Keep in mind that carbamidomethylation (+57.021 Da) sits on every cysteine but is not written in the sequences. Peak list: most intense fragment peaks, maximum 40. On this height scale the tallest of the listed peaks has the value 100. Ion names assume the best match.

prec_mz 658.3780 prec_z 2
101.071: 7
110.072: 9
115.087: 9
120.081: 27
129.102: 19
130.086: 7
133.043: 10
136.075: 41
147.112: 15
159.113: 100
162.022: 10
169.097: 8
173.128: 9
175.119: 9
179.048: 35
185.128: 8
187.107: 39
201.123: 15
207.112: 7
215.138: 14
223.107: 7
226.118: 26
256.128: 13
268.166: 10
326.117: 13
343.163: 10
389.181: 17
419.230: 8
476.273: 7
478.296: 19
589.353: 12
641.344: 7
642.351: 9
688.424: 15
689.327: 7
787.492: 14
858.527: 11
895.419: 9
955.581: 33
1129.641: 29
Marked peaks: a2 = 159.113 | b2 = 187.107 | y9 = 955.581 | y11 = 1129.641 | y9^2 = 478.296 | y1-H2O = 129.102 | y6 = 688.424 | TV internal = 201.123 | y1 = 147.112 | y7 = 787.492 | b3-H2O = 256.128 | y5 = 589.353 | y8 = 858.527 | PAV internal = 268.166 | b4-H2O = 343.163 | TV-CO internal = 173.128 | b2-H2O = 169.097 | y4 = 476.273 | y1-NH3 = 130.086
Proposed peptide: SVSSPAVVLETVK
Assignment confidence: 99%
Chemical formula: C58H102N14O20; Calculated mass: 1314.7395 Da; Bond coverage: 8 of 12; Protein: Alpha-mannosidase 2C1 (MAN2C1, Q9NTJ4); Protein's organism: Homo sapiens

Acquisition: Derived from Homo sapiens. Conditions of this sample: material: ejaculated spermatozoa. Fragmentation was done with HCD.